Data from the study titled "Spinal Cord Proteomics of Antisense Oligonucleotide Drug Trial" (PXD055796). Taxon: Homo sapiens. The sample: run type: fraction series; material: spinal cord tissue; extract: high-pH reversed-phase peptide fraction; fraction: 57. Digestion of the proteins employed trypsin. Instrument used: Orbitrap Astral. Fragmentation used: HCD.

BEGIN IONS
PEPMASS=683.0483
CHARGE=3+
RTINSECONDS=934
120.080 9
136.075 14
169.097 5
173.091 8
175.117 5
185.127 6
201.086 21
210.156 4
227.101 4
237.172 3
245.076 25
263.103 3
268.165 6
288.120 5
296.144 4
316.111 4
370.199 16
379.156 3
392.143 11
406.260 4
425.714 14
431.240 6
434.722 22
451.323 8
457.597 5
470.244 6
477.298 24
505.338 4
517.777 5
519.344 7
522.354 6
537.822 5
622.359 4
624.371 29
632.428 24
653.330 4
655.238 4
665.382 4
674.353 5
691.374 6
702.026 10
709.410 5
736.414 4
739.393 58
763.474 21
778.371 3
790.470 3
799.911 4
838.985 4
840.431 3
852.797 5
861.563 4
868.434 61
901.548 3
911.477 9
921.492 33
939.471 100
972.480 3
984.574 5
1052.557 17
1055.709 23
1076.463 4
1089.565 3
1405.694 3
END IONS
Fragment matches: 120.080 is F immonium | 136.075 is Y immonium | 175.117 is y1 | 406.260 is b1 | 519.344 is b2 | 632.428 is b3 | 763.474 is b4 | 921.492 is y8
Match: [TMTpro]-TLLMYTVPAVQGFFR [90%]
Modified residues: a TMTpro tag on the N-terminus
Theoretical neutral mass: 2046.1297 Da
Precursor mass error: -3.2 ppm
Matched intensity: 16%
Backbone bonds with an ion: 6 of 14
Protein match: Serine/threonine-protein kinase mTOR (MTOR, P42345)
Location: 1876-1890
Observed mass: 2046.123 Da
Order taken from the database: Y5-V7, P8-F14